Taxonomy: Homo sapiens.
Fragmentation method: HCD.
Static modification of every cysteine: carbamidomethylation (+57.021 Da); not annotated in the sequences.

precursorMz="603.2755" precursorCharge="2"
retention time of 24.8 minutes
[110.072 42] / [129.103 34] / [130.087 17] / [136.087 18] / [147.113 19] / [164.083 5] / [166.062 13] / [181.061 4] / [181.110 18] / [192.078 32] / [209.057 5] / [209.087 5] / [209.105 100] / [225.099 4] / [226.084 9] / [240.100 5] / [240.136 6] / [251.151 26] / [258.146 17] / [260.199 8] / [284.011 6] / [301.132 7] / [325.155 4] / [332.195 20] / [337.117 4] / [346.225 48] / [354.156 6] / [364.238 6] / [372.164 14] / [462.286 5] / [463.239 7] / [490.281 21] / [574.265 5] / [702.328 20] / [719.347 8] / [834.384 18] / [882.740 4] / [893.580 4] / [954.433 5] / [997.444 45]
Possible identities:
1. AHYDQQMGQK (prob. 99%)
Mods: none; Theoretical neutral mass: 1204.5295 Da; Precursor mass error: +5.8 ppm; Share of listed intensity explained: 61%; Measured neutral mass: 1204.536 Da; Order taken from the database: A1-H2, G8-Q9
Labelled peaks: y(1) 147.113; y(3) 332.195; y(4) 463.239; y(6) 719.347; y(7) 834.384; y(8) 997.444; b(2) 209.105; b(3) 372.164; y(1)-H2O 129.103; y(1)-NH3 130.087; y(2)-NH3 258.146; y(5)-NH3 574.265; y(6)-NH3 702.328; b(3)-H2O 354.156; a(2) 181.110; internal-HY 301.132; Imm-H 110.072